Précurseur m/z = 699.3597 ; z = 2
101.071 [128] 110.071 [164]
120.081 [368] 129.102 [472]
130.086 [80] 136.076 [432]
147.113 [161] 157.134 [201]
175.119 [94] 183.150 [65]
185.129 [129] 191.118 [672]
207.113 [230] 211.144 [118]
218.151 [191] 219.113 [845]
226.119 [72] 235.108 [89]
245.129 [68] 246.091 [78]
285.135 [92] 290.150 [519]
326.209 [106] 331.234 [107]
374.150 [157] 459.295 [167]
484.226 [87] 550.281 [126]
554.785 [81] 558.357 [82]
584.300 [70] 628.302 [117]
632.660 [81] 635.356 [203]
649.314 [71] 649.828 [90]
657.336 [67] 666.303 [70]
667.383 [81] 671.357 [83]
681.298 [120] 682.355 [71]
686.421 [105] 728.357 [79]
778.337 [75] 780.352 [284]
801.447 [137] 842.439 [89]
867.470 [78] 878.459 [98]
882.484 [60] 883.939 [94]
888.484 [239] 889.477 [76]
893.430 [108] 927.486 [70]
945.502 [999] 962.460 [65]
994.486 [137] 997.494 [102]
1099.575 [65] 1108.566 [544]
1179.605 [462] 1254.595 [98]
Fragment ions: {"147.113": "y1 +K", "218.151": "y2 +A", "331.234": "y3 +I", "459.295": "y4 +Q", "558.357": "y5 +V", "686.421": "y6 +Q", "801.447": "y7 +D", "888.484": "y8 +S", "945.502": "y9 +G", "1108.566": "y10 +Y", "554.785": "y10++", "1179.605": "y11 +A", "219.113": "b2 +AF", "290.150": "b3 +A", "129.102": "y1-H2O", "130.086": "y1-NH3", "927.486": "y9-H2O", "191.118": "a2", "157.134": "internal IA-CO", "185.129": "internal IA", "207.113": "internal AY-CO", "235.108": "internal AY", "101.071": "imm(Q)", "120.081": "imm(F)", "136.076": "imm(Y)"}
What it could be: {"AFAYGSDQVQIAK": "firm"}
Formula: C63H96N16O20
Monoisotopic mass: 1396.6987 Da
Intensity explained: 66%
Bonds covered: 11 of 12
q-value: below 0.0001
Protein's organism: Cellulophaga lytica
Observed mass: 1396.705 Da

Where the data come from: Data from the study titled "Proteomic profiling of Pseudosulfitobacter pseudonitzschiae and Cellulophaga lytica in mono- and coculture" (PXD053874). The study covers Cellulophaga lytica and Pseudosulfitobacter pseudonitzschiae. Sample details: material: cells from agar colonies; medium: RMAR agar (1.2% agar). The proteins were cleaved with trypsin. How were the spectra acquired? On Orbitrap Exploris 480, using HCD.